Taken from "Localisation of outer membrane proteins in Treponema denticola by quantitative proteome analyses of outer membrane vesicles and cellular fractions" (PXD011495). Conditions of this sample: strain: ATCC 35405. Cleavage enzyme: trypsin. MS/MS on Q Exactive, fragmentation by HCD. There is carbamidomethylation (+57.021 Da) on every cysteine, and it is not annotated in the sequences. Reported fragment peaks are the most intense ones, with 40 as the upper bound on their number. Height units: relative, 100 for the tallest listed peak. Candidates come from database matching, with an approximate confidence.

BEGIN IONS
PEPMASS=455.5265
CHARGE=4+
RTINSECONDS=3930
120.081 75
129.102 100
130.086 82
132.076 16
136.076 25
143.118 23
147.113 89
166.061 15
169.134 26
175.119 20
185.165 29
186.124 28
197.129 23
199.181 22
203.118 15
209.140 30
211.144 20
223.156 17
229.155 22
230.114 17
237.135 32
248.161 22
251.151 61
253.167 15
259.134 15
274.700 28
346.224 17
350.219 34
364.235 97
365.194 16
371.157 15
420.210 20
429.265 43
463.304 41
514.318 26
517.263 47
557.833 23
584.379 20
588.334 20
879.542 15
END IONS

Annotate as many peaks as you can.
147.113: y1 +K
248.161: y2 +T
588.334: y6
429.265: y8++ +IR
514.318: y10++ +GL
557.833: y11++ +S
364.235: b3 +LLH
463.304: b4 +V
129.102: y1-H2O
130.086: y1-NH3
346.224: b3-H2O
199.181: a2
350.219: LHV internal

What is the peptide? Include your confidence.
LLHVLESGLIRPVGSTK, 98%

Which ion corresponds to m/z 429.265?
What appears at m/z 429.265 is y8++, namely the last 8 residues (IRPVGSTK), charge 2+.

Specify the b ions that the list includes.
b3 and b4.

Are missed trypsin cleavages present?
The peptide contains none.

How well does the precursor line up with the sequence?
The calculated m/z comes out at 455.5255, for an error of +2.3 ppm.